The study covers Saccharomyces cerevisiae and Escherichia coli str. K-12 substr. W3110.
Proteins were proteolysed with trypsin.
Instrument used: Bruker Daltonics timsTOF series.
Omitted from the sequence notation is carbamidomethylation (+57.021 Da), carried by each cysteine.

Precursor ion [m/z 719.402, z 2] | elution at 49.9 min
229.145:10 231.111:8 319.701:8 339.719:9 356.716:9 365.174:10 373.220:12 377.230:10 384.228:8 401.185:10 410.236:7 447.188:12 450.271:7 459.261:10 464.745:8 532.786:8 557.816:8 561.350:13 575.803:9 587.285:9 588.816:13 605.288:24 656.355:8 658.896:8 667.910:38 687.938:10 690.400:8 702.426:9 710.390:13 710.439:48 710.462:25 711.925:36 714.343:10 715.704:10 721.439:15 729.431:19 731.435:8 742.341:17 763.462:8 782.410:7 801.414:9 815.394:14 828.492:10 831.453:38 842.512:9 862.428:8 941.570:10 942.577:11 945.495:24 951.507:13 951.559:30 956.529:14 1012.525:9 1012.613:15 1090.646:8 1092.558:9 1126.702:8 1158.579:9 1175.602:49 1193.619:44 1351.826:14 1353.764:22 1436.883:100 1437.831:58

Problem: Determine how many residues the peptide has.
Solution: Residues: 12.

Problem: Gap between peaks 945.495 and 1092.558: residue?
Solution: They sit 147.063 apart, and that matches phenylalanine (F) (residue mass 147.068).

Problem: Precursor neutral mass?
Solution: With 1.00728 as the proton mass, (m/z − 1.00728) × 2 = 1436.789 Da.

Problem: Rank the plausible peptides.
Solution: FAEKELLNFTLL 99%

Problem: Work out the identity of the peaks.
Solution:
- 464.75: b(8)-NH3²⁺
- 587.29: b(5)-H2O
- 605.29: b(5)
- 710.39: precursor-H2O²⁺
- 831.45: b(7)
- 945.50: b(8)
- 1090.65: y(9)
- 1092.56: b(9)
- 1175.60: b(10)-H2O
- 1193.62: b(10)

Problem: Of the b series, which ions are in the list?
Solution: b5, b7, b8, b9 and b10.